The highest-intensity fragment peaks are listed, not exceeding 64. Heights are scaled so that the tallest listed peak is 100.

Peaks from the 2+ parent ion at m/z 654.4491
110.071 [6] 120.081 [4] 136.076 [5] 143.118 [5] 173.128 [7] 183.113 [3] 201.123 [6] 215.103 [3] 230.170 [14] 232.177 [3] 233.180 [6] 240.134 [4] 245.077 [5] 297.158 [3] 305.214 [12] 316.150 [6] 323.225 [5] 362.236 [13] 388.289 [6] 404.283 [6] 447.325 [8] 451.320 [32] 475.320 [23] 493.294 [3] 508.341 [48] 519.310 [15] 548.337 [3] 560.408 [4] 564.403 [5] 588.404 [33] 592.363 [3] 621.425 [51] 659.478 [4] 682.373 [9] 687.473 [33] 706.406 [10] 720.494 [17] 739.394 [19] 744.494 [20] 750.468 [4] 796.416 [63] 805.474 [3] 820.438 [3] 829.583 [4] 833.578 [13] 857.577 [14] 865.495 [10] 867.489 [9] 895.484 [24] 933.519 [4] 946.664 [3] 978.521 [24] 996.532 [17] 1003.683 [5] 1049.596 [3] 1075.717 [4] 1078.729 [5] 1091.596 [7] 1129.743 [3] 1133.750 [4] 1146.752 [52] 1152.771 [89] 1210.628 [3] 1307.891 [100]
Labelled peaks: 305.214 [whole tag] | 362.236 [b1] | 447.325 [a2] | 451.320 [y1] | 475.320 [b2] | 560.408 [a3] | 564.403 [y2] | 588.404 [b3] | 621.425 [y3] | 659.478 [a4] | 687.473 [b4] | 720.494 [y4] | 744.494 [b5] | 829.583 [a6] | 833.578 [y5] | 857.577 [b6] | 946.664 [y6] | 1307.891 [parent]
Rank 1: [+304.2071]-GILVGIK[+304.2071] (0.95)
PTMs: a TMTpro tag on the N-terminus and a TMTpro tag on K7
Formula: C49[13C]14H112N10[15N]4O14
Intensity explained: 42%
Observed mass: 1306.884 Da

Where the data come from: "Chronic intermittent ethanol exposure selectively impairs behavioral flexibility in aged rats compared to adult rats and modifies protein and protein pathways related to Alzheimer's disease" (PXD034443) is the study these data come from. The material is from Rattus norvegicus. Sample conditions: material: hippocampus; time: young adult (8 weeks old at start); tmt mix: ethanol gavage and water gavage rats; fraction: 1. Protease: trypsin. Spectra from Q Exactive HF.